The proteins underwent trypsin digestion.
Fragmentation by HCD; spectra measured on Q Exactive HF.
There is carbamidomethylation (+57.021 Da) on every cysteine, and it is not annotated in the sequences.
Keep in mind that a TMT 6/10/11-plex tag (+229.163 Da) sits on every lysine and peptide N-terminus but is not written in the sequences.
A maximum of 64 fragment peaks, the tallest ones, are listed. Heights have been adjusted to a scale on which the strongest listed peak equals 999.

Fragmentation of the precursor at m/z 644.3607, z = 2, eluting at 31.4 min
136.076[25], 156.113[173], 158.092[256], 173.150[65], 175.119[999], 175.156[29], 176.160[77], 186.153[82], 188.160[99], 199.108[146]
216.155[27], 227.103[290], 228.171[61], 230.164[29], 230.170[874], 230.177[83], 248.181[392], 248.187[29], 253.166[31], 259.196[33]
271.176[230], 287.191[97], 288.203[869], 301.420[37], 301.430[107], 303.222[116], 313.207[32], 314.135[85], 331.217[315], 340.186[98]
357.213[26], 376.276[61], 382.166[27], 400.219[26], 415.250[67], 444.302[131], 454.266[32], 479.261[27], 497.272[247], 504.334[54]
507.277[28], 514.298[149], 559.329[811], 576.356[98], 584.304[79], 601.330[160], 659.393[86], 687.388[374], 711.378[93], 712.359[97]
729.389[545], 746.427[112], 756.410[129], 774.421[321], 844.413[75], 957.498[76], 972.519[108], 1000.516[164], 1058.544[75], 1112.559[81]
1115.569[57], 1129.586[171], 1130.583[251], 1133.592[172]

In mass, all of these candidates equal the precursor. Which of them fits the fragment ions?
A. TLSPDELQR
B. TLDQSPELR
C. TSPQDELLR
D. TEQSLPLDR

Answer: B

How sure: confident
Fragment ions: {"y_1+": 175.119, "tag ion": 230.170, "y_2+": 288.203, "b_3+": 559.329, "y_6+": 729.389, "b_4+": 687.388, "b_5+": 774.421, "b_1+": 331.217, "int(PE)": 227.103, "y_1-NH3+": 158.092, "y_4-NH3+": 497.272, "y_2-NH3+": 271.176, "b_7+": 1000.516, "y_5+": 601.330, "y_4+": 514.298, "int(PE-CO)": 199.108, "b_2+": 444.302, "b_5-H2O+": 756.410, "a_1+": 303.222, "a_5+": 746.427, "a_7+": 972.519, "int(PEL)": 340.186, "y_6-NH3+": 712.359, "y_6-H2O+": 711.378, "a_4+": 659.393, "int(SPE)": 314.135, "y_5-NH3+": 584.304, "y_8+": 957.498, "y_7+": 844.413, "y_3-NH3+": 400.219}